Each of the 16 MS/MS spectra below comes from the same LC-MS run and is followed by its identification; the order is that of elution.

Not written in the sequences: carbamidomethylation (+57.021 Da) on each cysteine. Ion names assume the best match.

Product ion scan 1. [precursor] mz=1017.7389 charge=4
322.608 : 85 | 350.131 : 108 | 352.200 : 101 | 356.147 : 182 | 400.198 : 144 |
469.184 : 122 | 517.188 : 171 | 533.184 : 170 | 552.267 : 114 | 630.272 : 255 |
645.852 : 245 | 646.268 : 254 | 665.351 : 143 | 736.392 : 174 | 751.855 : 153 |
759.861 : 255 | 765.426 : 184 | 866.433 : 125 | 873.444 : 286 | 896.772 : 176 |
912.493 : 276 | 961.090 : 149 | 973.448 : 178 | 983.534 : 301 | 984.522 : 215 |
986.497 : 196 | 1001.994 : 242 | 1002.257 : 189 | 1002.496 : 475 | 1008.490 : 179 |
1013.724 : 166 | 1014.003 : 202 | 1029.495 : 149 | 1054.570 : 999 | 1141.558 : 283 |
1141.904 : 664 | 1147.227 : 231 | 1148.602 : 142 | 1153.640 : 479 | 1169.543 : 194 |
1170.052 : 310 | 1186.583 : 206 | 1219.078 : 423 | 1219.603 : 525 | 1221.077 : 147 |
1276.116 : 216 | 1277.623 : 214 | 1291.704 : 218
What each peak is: 352.200 internal HTI; 356.147 internal PEE; 469.184 b4-CH4SO; 533.184 b4; 552.267 internal PEEPV; 645.852 y11 2+; 646.268 b5; 665.351 internal PEEPVL; 759.861 b13 2+; 765.426 y6; 866.433 y15-NH3 2+; 912.493 y7; 983.534 y8; 1054.570 y9; 1141.558 y30 3+; 1153.640 y10; 1169.543 y20 2+; 1170.052 y20 2+ iso1; 1219.078 y21 2+
Candidate: M[Oxidation]M[Oxidation]HTIPEEPVLAHIVSQMENESNQHVAAFTYNVLR
Estimated probability: 85%
Share of listed intensity explained: 44%
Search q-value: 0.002
Measured neutral mass: 4066.926 Da

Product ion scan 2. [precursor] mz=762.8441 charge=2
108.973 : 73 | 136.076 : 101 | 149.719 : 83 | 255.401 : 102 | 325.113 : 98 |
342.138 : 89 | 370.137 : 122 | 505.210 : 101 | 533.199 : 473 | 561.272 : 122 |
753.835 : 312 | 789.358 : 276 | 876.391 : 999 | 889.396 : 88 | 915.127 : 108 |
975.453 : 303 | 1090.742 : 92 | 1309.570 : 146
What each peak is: 136.076 imm Y; 370.137 b4-NH3; 533.199 b5-NH3; 561.272 y7; 753.835 precursor-H2O 2+; 789.358 y10; 876.391 y11; 975.453 y12; 1309.570 y15
Candidate: QSGNYVSGGNGAGSGGR
Estimated probability: 90%
Share of listed intensity explained: 77%
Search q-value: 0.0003
Measured neutral mass: 1523.674 Da

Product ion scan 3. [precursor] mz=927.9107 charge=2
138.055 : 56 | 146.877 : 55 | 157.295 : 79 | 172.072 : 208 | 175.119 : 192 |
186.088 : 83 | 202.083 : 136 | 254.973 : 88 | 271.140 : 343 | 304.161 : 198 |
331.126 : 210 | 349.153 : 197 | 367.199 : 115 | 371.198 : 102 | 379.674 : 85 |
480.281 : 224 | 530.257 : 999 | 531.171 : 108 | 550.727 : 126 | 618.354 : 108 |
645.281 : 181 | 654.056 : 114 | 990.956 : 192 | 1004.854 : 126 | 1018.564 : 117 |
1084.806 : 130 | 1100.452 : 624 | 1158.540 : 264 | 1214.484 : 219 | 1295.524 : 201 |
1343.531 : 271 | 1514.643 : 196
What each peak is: 172.072 b2; 175.119 y1; 271.140 b3; 304.161 y2; 530.257 y4; 550.727 y9 2+; 645.281 y5; 1100.452 y9; 1214.484 y10; 1343.531 y11
Candidate: GNVAGLENPNEDDPEER
Estimated probability: 99%
Share of listed intensity explained: 53%
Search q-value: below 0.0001
Measured neutral mass: 1853.807 Da

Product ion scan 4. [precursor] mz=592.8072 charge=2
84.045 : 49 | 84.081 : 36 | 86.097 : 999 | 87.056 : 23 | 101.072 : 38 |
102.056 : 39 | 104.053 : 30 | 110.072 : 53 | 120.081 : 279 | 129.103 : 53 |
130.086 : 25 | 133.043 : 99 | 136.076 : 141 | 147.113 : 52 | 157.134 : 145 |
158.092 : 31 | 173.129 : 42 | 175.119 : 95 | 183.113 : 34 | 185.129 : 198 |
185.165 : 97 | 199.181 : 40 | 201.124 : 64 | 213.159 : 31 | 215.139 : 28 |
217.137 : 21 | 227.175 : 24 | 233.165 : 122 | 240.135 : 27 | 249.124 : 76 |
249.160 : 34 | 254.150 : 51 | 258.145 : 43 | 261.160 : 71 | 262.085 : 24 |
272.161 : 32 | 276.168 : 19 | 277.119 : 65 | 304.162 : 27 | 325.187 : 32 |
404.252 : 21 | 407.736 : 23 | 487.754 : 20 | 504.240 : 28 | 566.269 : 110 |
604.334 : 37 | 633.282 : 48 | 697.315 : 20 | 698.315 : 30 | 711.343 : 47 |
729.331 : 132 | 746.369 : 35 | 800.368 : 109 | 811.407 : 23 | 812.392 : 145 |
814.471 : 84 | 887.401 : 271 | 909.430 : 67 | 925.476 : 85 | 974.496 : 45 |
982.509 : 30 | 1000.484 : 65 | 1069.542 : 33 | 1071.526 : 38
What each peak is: 86.097 imm L/I; 87.056 imm N; 136.076 imm Y; 157.134 a2; 158.092 y1-NH3; 173.129 internal IS-CO; 175.119 y1; 183.113 internal IS-H2O; 185.129 b2; 201.124 internal IS; 254.150 internal AIS-H2O; 272.161 internal AIS; 566.269 y5; 729.331 y6; 800.368 y7; 887.401 y8; 1000.484 y9; 1071.526 y10
Candidate: LAISAYGNYGR
Estimated probability: 99%
Share of listed intensity explained: 52%
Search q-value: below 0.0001
Measured neutral mass: 1183.600 Da

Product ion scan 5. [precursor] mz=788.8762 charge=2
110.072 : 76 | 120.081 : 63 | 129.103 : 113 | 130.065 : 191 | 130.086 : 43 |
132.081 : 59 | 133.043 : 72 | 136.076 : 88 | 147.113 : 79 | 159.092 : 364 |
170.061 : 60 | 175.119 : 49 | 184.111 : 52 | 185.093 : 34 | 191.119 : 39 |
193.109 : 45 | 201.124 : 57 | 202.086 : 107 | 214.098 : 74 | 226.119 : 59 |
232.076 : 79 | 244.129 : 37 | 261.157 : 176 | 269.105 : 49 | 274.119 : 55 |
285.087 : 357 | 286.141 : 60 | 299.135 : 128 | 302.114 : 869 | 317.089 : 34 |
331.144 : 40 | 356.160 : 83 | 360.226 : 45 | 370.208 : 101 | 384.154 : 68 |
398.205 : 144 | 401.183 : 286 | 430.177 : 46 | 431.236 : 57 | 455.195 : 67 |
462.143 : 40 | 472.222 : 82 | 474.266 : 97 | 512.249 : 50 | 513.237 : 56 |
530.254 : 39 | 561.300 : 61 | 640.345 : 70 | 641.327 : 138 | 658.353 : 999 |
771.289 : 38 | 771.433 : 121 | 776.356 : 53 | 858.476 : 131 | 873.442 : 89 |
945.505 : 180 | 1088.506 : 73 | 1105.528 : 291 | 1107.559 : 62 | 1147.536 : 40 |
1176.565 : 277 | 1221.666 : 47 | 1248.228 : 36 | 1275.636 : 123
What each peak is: 129.103 y1-H2O; 130.086 y1-NH3; 133.043 imm C(cam); 147.113 y1; 159.092 imm W; 185.093 internal PS; 201.124 internal SL; 232.076 internal AC; 244.129 y2-NH3; 261.157 y2; 274.119 a2; 286.141 internal DVA; 299.135 internal PSN; 302.114 b2; 331.144 internal VAC; 360.226 y3; 398.205 internal PSNV; 401.183 b3; 472.222 b4; 474.266 y4; 512.249 internal PSNVN; 561.300 y5; 640.345 y6-H2O; 641.327 y6-NH3; 658.353 y6; 771.433 y7; 858.476 y8; 945.505 y9; 1088.506 y10-NH3; 1105.528 y10; 1176.565 y11; 1275.636 y12
Candidate: WDVACSSLPSNVNK
Estimated probability: 99%
Share of listed intensity explained: 70%
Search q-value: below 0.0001
Measured neutral mass: 1575.738 Da

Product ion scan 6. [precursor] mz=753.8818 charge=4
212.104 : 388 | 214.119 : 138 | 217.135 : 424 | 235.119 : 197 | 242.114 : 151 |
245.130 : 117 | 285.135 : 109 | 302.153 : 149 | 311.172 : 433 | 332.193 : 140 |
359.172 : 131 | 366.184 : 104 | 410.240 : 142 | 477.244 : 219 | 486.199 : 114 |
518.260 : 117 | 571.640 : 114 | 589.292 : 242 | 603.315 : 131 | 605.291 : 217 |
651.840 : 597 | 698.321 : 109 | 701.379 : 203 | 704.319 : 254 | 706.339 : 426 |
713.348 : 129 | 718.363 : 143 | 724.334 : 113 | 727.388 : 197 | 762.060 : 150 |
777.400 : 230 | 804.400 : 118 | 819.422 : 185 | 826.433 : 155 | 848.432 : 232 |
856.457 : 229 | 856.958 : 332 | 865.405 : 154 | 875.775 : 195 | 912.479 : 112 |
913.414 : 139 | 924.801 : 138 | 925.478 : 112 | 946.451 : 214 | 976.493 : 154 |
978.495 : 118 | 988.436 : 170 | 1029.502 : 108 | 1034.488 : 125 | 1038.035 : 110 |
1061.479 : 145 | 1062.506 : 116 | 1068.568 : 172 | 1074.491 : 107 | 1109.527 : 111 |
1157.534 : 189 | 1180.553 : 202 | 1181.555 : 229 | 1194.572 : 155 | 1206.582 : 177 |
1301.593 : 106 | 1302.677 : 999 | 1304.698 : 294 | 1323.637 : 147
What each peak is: 214.119 a3; 242.114 b3; 311.172 internal PNV; 359.172 internal PFN; 410.240 internal PNVV; 477.244 y4; 486.199 b5-NH3; 603.315 y10 2+; 651.840 y11 2+; 701.379 y12 2+; 713.348 internal PHNQVH; 727.388 y6; 804.400 y21 3+; 856.457 y15 2+; 856.958 y15 2+ iso1; 1068.568 y9; 1301.593 b12; 1302.677 y11
Candidate: SGPFNVEAHYAQPNVVPHNQVHIGSWK
Estimated probability: 90%
Share of listed intensity explained: 36%
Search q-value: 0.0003
Measured neutral mass: 3011.498 Da

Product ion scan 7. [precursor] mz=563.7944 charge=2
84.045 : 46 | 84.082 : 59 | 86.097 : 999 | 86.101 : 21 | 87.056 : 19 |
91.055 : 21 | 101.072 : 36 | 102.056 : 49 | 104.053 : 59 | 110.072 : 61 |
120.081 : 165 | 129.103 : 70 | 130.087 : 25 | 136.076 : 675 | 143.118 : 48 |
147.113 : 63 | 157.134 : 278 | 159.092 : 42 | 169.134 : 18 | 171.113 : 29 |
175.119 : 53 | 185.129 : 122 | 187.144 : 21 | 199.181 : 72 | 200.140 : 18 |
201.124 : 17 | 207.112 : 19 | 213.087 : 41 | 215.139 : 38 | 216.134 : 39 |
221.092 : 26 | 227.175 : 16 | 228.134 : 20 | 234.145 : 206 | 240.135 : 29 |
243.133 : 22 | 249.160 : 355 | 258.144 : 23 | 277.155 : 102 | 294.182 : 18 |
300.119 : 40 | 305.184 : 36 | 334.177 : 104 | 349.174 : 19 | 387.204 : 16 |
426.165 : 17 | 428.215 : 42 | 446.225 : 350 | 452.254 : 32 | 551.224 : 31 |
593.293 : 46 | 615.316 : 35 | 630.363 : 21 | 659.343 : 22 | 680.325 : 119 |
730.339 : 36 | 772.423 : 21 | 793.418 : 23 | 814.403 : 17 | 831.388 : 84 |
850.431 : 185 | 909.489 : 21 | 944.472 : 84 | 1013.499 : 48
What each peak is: 84.082 imm K-NH3; 86.097 imm L/I; 120.081 imm F; 129.103 y1-H2O; 130.087 y1-NH3; 136.076 imm Y; 143.118 internal GI-CO; 147.113 y1; 171.113 internal GI; 201.124 internal IS; 213.087 internal PD; 216.134 y2-H2O; 221.092 internal YG; 234.145 y2; 240.135 internal GIS-H2O; 249.160 a2; 258.144 internal GIS; 277.155 b2; 300.119 internal PDS; 334.177 b3; 349.174 y3; 428.215 y4-H2O; 446.225 y4; 593.293 y5; 680.325 y6; 850.431 y8; 1013.499 y9
Candidate: LYGISFPDSK
Estimated probability: 99%
Share of listed intensity explained: 71%
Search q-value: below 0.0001
Measured neutral mass: 1125.574 Da

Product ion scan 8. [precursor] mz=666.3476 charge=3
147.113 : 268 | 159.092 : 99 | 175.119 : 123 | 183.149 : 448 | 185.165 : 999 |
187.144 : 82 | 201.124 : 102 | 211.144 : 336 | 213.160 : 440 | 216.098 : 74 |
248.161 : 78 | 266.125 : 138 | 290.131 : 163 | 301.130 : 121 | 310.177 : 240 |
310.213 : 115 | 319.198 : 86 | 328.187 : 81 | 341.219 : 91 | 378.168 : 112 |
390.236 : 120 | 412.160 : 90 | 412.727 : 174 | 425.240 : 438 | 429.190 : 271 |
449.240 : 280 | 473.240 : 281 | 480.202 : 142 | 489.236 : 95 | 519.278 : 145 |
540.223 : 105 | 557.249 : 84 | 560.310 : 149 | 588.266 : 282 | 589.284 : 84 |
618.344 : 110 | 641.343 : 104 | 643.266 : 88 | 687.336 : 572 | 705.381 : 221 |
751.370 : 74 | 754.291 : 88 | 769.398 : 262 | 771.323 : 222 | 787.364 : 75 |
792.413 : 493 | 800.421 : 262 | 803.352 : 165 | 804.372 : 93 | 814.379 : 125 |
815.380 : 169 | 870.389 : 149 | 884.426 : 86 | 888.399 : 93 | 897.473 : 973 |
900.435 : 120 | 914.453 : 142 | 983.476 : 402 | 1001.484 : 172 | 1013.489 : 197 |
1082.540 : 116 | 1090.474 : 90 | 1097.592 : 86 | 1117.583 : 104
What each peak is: 147.113 y1; 183.149 internal PL-CO; 185.165 a2; 201.124 internal TV; 211.144 internal PL; 213.160 b2; 266.125 internal HQ; 301.130 internal YH; 310.177 y2; 310.213 internal VPL; 328.187 internal LVD; 341.219 b3; 378.168 internal VDY; 425.240 internal PLVD; 429.190 internal QYH; 449.240 y7 2+; 473.240 y3; 557.249 internal QYHQ; 588.266 y4; 641.343 b5; 687.336 y5; 705.381 b12 2+; 751.370 internal PLVDYY; 769.398 b6; 800.421 y6; 884.426 y14-NH3 2+; 897.473 y7; 900.435 b7; 983.476 b8-H2O; 1001.484 b8; 1082.540 b9-H2O; 1097.592 y9
Candidate: LVQYHQMTVPLVDYYK
Estimated probability: 99%
Share of listed intensity explained: 67%
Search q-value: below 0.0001
Measured neutral mass: 1996.021 Da

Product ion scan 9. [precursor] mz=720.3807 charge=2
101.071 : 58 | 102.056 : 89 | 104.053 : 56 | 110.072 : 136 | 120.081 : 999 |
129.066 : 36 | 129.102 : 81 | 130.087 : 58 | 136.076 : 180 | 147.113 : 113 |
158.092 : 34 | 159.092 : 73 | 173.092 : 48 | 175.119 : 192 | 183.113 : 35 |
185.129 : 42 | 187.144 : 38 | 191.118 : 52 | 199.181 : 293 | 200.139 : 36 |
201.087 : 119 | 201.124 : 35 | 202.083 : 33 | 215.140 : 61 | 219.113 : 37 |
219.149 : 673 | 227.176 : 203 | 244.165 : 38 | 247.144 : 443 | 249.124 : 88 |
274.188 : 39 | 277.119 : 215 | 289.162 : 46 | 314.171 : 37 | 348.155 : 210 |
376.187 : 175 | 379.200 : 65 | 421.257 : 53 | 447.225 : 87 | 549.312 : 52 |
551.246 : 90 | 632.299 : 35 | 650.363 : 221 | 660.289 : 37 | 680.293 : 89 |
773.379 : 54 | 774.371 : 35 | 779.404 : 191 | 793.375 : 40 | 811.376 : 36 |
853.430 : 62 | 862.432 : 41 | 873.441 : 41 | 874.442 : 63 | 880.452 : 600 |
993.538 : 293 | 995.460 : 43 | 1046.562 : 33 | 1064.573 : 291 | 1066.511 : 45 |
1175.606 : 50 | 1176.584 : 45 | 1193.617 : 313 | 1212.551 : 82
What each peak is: 101.071 imm Q; 102.056 imm E; 120.081 imm F; 158.092 y1-NH3; 173.092 internal EA-CO; 175.119 y1; 185.129 internal AL; 187.144 internal LT-CO; 201.087 internal EA; 215.140 internal LT; 219.149 a2; 247.144 b2; 249.124 internal FE-CO; 274.188 y2; 277.119 internal FE; 314.171 internal EAL; 348.155 internal FEA; 376.187 b3; 421.257 y3; 447.225 b4; 549.312 y4; 650.363 y5; 779.404 y6; 873.441 b8-H2O; 880.452 y7; 993.538 y8; 1046.562 y9-H2O; 1064.573 y9; 1175.606 y10-H2O; 1176.584 y10-NH3; 1193.617 y10
Candidate: VFEALTETQFVR
Estimated probability: 99%
Share of listed intensity explained: 71%
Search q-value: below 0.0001
Measured neutral mass: 1438.747 Da

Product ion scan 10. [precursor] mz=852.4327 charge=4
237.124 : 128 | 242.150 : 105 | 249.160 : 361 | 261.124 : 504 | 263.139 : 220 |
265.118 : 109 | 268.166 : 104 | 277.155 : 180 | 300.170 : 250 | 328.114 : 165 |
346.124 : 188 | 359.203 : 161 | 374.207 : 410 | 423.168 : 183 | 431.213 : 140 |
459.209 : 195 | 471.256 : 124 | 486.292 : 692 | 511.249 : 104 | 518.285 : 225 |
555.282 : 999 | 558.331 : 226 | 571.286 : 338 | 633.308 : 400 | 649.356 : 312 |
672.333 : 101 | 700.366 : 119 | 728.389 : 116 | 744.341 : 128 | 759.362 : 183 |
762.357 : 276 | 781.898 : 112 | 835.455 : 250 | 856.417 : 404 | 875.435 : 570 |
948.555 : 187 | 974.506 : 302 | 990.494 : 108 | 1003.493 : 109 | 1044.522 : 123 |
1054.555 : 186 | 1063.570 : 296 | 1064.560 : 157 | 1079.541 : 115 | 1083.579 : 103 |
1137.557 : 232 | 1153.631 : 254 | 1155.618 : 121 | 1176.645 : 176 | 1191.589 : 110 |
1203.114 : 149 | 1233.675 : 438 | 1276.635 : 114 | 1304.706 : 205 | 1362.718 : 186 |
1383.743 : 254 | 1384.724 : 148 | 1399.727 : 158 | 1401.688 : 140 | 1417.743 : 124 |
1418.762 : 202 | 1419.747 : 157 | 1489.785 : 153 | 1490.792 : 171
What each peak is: 249.160 a2; 277.155 b2; 359.203 y3; 571.286 y5; 672.333 y6; 759.362 y7; 856.417 y8; 1003.493 y9; 1137.557 b20-NH3 2+; 1383.743 y13
Candidate: YLYTMTDHQTLVLYSGHPLGLFPSTPDSPR
Estimated probability: 90%
Share of listed intensity explained: 16%
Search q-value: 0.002
Measured neutral mass: 3405.702 Da
Apparently also in the isolation window: TLANAGLDLSVYPLEK [z=2] - 471.256 b5; 486.292 y4; 649.356 y5; 835.455 y7; 1063.570 y9; 1233.675 y11; 1304.706 y12; 1418.762 y13; 1489.785 y14

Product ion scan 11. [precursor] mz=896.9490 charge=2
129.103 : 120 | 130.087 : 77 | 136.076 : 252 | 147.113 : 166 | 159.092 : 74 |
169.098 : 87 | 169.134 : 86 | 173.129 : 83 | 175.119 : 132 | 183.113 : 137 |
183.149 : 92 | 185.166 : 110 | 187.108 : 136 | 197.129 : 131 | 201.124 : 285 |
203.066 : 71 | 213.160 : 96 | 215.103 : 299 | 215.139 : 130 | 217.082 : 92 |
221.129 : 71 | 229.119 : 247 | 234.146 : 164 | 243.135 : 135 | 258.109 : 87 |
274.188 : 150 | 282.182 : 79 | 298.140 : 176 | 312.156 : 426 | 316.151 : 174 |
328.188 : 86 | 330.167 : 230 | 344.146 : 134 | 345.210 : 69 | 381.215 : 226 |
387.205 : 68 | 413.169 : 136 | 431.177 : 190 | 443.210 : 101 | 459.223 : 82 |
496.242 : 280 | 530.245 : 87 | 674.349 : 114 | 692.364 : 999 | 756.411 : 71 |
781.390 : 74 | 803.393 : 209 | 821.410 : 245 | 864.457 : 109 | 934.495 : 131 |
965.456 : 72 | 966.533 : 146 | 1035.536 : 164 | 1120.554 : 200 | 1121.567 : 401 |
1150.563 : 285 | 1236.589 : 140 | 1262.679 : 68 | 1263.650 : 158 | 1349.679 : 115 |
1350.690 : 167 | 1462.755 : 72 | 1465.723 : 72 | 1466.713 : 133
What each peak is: 129.103 y1-H2O; 130.087 y1-NH3; 147.113 y1; 169.134 internal PV-CO; 173.129 internal SL-CO; 183.113 internal SL-H2O; 187.108 a2; 197.129 internal PV; 201.124 internal SL; 203.066 internal DS; 215.103 b2; 215.139 internal TL; 217.082 internal DT; 229.119 internal DL; 234.146 y2; 243.135 internal LE; 298.140 internal LDS-H2O; 312.156 internal PVD; 316.151 internal LDS; 328.188 b3; 330.167 internal LDT; 344.146 internal DLD; 381.215 y3; 431.177 internal DLDS; 443.210 b4; 459.223 internal PVDF; 496.242 y4; 530.245 b5; 674.349 y6-H2O; 692.364 y6; 781.390 y14-NH3 2+; 803.393 y7-H2O; 821.410 y7; 934.495 y8; 1035.536 y9; 1150.563 y10; 1263.650 y11; 1350.690 y12; 1465.723 y13
Candidate: VDLDSLDTLEPVDFSK
Estimated probability: 99%
Share of listed intensity explained: 70%
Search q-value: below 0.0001
Measured neutral mass: 1791.883 Da

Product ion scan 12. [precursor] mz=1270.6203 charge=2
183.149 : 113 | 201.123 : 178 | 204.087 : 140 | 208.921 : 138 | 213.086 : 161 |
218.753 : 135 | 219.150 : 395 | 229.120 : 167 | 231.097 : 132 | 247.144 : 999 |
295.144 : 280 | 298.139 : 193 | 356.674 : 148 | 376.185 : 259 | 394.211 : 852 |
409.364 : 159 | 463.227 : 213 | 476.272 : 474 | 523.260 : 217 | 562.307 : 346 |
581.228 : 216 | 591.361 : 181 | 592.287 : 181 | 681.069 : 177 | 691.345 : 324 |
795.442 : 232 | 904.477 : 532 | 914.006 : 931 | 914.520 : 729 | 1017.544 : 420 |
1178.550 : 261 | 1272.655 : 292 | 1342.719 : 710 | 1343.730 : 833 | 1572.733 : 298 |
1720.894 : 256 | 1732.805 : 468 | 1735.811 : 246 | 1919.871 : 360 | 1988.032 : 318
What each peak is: 219.150 a2; 247.144 b2; 376.185 internal FVE; 394.211 b3; 476.272 y4; 691.345 b6-H2O; 904.477 y8; 1017.544 y9; 1342.719 y12; 1343.730 y12 iso1; 1732.805 y15
Candidate: VFFVESVCDDPDIINSNITEVK
Estimated probability: 90%
Share of listed intensity explained: 46%
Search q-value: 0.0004
Measured neutral mass: 2539.226 Da

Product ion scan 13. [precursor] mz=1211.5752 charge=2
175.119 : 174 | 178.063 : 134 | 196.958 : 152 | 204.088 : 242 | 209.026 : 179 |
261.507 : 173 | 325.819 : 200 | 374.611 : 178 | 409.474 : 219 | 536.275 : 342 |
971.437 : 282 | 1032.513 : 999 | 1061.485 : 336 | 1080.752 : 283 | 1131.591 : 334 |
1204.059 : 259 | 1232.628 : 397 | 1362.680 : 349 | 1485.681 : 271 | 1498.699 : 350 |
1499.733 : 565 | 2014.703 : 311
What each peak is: 175.119 y1; 536.275 y4; 1032.513 y9; 1061.485 b10; 1131.591 y10; 1232.628 y11; 1498.699 y13
Candidate: AYDGVGDFVHETVPNAVDDFVR
Estimated probability: 90%
Share of listed intensity explained: 44%
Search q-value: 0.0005
Measured neutral mass: 2421.136 Da

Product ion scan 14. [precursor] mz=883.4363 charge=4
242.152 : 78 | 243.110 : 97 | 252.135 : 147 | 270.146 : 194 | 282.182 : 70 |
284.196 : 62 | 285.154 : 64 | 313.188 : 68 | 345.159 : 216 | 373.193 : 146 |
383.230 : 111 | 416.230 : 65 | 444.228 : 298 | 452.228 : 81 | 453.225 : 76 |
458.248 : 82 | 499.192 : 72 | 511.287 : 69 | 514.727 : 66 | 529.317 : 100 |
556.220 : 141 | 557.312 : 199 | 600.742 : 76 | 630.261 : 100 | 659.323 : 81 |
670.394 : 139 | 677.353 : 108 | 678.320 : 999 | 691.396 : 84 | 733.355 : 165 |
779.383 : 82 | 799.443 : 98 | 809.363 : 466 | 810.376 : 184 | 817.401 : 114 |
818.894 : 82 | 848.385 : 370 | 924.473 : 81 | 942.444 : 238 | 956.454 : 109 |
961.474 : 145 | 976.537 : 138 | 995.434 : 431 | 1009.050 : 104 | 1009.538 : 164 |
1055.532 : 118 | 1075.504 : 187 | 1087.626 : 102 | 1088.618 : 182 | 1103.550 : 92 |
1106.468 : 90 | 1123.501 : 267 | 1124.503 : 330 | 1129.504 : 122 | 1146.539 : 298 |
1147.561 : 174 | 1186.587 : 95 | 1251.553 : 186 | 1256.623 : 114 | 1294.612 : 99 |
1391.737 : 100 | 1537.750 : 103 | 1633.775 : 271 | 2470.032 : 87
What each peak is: 252.135 internal PTA-H2O; 270.146 internal PTA; 285.154 internal GIN; 313.188 internal AIQ; 345.159 internal ICA; 373.193 b3; 383.230 internal PTAI; 416.230 a4; 444.228 b4; 452.228 y3; 511.287 internal PTAIQ; 529.317 a5; 557.312 b5; 670.394 b6; 678.320 y5; 799.443 b7; 809.363 y6; 817.401 y13 2+; 995.434 y7; 1106.468 y8-NH3; 1123.501 y8; 1124.503 y8 iso1; 1251.553 y9; 1256.623 b11; 1633.775 y13
Candidate: VICAILENNQTEEGINVPTAIQQWMPENYR
Estimated probability: 90%
Share of listed intensity explained: 52%
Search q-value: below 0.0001
Measured neutral mass: 3529.716 Da

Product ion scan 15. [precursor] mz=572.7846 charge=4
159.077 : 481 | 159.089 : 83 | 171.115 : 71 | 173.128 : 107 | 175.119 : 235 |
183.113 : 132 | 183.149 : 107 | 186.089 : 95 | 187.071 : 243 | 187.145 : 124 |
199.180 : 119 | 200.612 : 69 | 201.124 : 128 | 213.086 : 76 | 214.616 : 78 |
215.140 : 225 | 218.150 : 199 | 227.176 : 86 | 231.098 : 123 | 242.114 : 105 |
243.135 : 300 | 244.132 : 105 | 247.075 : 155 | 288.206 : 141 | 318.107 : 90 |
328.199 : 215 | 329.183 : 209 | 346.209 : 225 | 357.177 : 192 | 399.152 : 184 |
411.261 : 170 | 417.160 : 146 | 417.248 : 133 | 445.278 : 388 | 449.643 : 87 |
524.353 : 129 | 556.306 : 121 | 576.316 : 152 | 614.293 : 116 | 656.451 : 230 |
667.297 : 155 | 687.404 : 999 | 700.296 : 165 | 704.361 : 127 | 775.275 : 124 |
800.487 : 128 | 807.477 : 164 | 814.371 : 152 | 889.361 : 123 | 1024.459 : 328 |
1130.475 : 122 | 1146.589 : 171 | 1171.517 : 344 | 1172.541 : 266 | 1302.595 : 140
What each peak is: 159.077 a2; 187.071 b2; 199.180 internal IL-CO; 201.124 y2-NH3; 213.086 internal TE-H2O; 215.140 internal EI-CO; 218.150 y2; 227.176 internal IL; 231.098 internal TE; 243.135 internal EI; 247.075 internal MD; 328.199 y3-H2O; 329.183 y3-NH3; 346.209 y3; 357.177 internal EVQ; 399.152 b4-H2O; 417.160 b4; 445.278 y4; 556.306 y5-H2O; 687.404 y6; 700.296 b12-H2O 2+; 800.487 y7; 1024.459 b9; 1171.517 b10
Candidate: DATEILHEDFMDAILEVQAK
Estimated probability: 90%
Share of listed intensity explained: 58%
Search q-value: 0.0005
Measured neutral mass: 2287.109 Da

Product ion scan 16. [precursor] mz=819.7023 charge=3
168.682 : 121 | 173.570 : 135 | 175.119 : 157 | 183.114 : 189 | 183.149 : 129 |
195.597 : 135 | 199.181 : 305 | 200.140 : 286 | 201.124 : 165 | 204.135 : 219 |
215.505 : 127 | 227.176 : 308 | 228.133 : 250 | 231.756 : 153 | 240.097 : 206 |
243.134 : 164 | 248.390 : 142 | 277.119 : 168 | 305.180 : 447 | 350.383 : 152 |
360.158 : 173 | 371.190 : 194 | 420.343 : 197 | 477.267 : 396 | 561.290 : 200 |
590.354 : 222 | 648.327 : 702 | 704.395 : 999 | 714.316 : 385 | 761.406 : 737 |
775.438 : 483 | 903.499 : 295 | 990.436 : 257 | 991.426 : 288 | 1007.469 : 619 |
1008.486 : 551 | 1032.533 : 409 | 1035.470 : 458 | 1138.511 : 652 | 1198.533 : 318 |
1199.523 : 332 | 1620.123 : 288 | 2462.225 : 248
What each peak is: 200.140 a2; 228.133 b2; 360.158 internal LMD; 561.290 y5; 648.327 y6; 714.316 b7; 761.406 y7; 990.436 b9; 1007.469 y9; 1138.511 y10
Candidate: NLDNGEAFEESLMDMLSEDGLK
Estimated probability: 90%
Share of listed intensity explained: 32%
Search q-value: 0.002
Measured neutral mass: 2456.085 Da

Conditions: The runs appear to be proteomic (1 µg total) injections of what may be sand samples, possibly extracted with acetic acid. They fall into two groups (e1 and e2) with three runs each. Cleaved with trypsin. Which fragmentation method? HCD.